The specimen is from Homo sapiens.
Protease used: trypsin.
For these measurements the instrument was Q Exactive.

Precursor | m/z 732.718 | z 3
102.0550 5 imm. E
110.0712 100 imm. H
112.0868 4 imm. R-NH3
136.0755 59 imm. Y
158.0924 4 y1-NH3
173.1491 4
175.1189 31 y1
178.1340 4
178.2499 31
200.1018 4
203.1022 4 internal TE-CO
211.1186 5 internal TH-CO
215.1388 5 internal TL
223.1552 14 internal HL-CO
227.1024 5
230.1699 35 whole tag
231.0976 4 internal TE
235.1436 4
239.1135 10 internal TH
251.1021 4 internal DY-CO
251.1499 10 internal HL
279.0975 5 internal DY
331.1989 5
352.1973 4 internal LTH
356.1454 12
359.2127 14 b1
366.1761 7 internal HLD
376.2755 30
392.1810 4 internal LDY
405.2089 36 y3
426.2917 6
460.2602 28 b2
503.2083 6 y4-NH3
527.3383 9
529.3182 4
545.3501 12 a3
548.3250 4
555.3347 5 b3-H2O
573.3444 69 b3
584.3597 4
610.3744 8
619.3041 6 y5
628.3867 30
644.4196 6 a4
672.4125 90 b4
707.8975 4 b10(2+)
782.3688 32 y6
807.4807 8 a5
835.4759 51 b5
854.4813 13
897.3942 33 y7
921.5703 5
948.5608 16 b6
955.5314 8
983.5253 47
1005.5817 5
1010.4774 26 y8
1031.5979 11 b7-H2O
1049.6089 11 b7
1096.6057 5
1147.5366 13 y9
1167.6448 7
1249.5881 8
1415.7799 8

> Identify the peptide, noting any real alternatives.
#1 (tmt)-ETLVYLTHLDYVDTER | firm, 99%

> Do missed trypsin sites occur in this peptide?
None were missed.

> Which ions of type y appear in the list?
y1, y3, y5, y6, y7, y8 and y9.

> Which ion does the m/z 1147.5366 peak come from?
The signal at m/z 1147.5366 is annotated y9: the last 9 residues (HLDYVDTER), charge 1+.

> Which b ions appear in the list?
b1, b2, b3, b4, b5, b6, b7 and b10.